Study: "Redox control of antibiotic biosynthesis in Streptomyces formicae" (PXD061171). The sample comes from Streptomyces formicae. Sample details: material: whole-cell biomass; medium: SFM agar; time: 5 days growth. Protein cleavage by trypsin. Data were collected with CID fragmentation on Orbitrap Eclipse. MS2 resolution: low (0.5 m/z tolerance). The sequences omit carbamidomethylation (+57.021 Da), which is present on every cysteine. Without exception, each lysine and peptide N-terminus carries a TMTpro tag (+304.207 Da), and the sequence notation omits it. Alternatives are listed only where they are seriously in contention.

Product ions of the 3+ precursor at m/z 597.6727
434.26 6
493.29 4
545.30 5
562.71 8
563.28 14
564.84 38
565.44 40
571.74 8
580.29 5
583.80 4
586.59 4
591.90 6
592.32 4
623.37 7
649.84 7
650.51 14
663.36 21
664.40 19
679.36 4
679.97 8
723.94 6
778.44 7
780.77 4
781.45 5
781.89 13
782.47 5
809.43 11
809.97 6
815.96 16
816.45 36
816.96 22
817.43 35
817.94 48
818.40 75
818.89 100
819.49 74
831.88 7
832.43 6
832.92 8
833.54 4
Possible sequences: {"EKFDAVFGGGR": 0.90}
Error: -0.5 ppm; Matched intensity: 14%; Bonds covered: 6 of 10; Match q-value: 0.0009; Source protein: Sulfate adenylyltransferase subunit 2 (KY5_6343c, A0A291QI17); Organism: Streptomyces formicae; Observed mass: 1789.996 Da
Annotation: 434.26 b(1), 493.29 y(5), 564.84 b(4)++, 592.32 y(6), 649.84 b(6)++, 663.36 y(7), 679.36 y(10)++, 778.44 y(8), 809.43 b(10)++